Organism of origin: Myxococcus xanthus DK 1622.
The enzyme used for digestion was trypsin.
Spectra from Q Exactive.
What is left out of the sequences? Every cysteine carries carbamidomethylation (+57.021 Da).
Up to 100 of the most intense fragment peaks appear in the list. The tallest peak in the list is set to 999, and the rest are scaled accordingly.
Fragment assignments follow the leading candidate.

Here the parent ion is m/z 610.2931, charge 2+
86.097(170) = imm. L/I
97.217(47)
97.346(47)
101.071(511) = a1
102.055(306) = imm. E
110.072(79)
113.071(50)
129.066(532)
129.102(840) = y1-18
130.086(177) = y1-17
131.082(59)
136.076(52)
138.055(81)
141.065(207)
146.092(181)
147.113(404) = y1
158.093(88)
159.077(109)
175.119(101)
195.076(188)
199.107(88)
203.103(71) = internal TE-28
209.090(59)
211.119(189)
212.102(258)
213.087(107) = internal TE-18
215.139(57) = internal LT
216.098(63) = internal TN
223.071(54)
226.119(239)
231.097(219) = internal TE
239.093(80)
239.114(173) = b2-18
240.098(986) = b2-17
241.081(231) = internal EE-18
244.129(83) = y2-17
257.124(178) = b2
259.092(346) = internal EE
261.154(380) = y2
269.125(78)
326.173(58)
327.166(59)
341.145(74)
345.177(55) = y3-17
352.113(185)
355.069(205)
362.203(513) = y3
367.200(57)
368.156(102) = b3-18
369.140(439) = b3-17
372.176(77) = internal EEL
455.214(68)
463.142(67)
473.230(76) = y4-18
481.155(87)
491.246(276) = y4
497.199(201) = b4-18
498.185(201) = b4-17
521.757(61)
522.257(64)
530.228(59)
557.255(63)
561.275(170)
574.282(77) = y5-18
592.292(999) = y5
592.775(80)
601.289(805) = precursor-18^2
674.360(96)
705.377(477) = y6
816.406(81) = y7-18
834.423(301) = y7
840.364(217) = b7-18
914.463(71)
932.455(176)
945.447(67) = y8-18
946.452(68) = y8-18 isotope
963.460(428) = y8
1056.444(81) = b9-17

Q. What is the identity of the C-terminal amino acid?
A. That is lysine (K).

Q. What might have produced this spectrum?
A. QQEELTETNK, very strong, 99%

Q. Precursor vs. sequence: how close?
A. Referenced to the computed m/z of 610.2937, the error is -1.0 ppm.